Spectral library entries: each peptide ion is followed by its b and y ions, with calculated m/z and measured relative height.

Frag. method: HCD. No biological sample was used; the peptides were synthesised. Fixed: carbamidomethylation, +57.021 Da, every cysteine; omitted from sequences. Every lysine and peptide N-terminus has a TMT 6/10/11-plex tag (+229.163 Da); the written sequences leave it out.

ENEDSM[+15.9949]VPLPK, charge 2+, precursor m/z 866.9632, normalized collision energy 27
m/z 359.213 intensité 10 b(1)
m/z 376.276 intensité 4 y(1)
m/z 473.256 intensité 5 b(2)
m/z 473.328 intensité 100 y(2)
m/z 586.413 intensité 3 y(3)
m/z 602.298 intensité 8 b(3)
m/z 683.465 intensité 57 y(4)
m/z 717.325 intensité 33 b(4)
m/z 782.534 intensité 6 y(5)
m/z 804.357 intensité 6 b(5)
m/z 929.569 intensité 1 y(6)
m/z 951.393 intensité 9 b(6)
m/z 1016.601 intensité 8 y(7)
m/z 1050.461 intensité 18 b(7)
m/z 1131.628 intensité 2 y(8)
m/z 1260.598 intensité 11 b(9)

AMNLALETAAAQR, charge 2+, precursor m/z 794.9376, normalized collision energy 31
m/z 175.119 intensité 79 y(1)
m/z 301.207 intensité 95 b(1)
m/z 303.178 intensité 9 y(2)
m/z 374.215 intensité 13 y(3)
m/z 432.248 intensité 56 b(2)
m/z 445.252 intensité 14 y(4)
m/z 516.289 intensité 16 y(5)
m/z 546.291 intensité 82 b(3)
m/z 617.337 intensité 63 y(6)
m/z 659.375 intensité 66 b(4)
m/z 730.412 intensité 100 b(5)
m/z 746.379 intensité 35 y(7)
m/z 843.496 intensité 55 b(6)
m/z 859.463 intensité 41 y(8)
m/z 930.500 intensité 77 y(9)
m/z 972.539 intensité 54 b(7)
m/z 1043.584 intensité 31 y(10)
m/z 1073.586 intensité 23 b(8)
m/z 1144.623 intensité 21 b(9)
m/z 1157.627 intensité 54 y(11)
m/z 1215.661 intensité 30 b(10)
m/z 1286.698 intensité 21 b(11)
m/z 1288.668 intensité 58 y(12)
m/z 1414.756 intensité 17 b(12)

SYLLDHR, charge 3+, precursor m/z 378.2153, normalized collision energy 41
m/z 156.593 intensité 6 y(2)++
m/z 175.119 intensité 50 y(1)
m/z 214.106 intensité 1 y(3)++
m/z 312.178 intensité 92 y(2)
m/z 317.202 intensité 100 b(1)
m/z 427.205 intensité 6 y(3)
m/z 480.266 intensité 54 b(2)
m/z 540.289 intensité 3 y(4)
m/z 593.350 intensité 6 b(3)

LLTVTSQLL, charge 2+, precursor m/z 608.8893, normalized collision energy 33
m/z 132.102 intensité 8 y(1)
m/z 245.186 intensité 41 y(2)
m/z 343.254 intensité 7 b(1)
m/z 373.245 intensité 2 y(3)
m/z 456.338 intensité 13 b(2)
m/z 460.277 intensité 1 y(4)
m/z 557.386 intensité 43 b(3)
m/z 656.454 intensité 100 b(4)
m/z 757.502 intensité 61 b(5)
m/z 844.534 intensité 26 b(6)
m/z 972.593 intensité 74 b(7)
m/z 1085.677 intensité 5 b(8)